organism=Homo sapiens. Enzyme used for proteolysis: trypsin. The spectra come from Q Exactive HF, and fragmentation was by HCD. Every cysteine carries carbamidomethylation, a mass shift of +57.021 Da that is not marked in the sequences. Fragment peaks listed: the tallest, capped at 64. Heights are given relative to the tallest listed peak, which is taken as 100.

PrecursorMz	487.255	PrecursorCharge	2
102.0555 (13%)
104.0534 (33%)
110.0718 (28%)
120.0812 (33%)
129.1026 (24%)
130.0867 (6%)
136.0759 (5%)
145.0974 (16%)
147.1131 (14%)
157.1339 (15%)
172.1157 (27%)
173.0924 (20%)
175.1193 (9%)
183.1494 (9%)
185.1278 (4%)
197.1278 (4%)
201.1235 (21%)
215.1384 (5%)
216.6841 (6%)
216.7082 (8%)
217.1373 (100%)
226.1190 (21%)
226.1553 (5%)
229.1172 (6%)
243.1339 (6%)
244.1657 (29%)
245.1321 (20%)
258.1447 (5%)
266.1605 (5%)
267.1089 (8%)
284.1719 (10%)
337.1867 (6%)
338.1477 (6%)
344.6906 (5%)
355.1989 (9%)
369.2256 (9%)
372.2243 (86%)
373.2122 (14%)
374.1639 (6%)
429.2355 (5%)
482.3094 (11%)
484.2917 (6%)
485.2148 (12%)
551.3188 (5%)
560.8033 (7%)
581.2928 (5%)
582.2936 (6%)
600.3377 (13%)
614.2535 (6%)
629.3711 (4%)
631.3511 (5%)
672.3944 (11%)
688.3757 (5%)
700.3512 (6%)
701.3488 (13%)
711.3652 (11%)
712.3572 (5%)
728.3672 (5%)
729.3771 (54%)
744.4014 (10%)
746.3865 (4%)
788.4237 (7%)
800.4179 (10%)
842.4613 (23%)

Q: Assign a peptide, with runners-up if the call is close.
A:
#1 MLEIDPQK | 99%

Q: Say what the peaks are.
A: E immonium (102.0555), M immonium (104.0534), y1-H2O (129.1026), y1-NH3 (130.0867), y1 (147.1131), internal ID-CO (201.1235), internal LE-CO (215.1384), a2 (217.1373), internal PQ (226.1190), internal ID (229.1172), internal LE (243.1339), b2 (245.1321), y2-NH3 (258.1447), y3-NH3 (355.1989), y3 (372.2243), y5 (600.3377), y6-H2O (711.3652), y6-NH3 (712.3572), y6 (729.3771), y7 (842.4613)
Looks chimeric with: HEAFETDFTVHK, charge 3, m/z 487.57; its peaks: b2 (267.1089), y2 (284.1719), b3 (338.1477), y4 (484.2917), b4 (485.2148), b5 (614.2535), y6 (746.3865)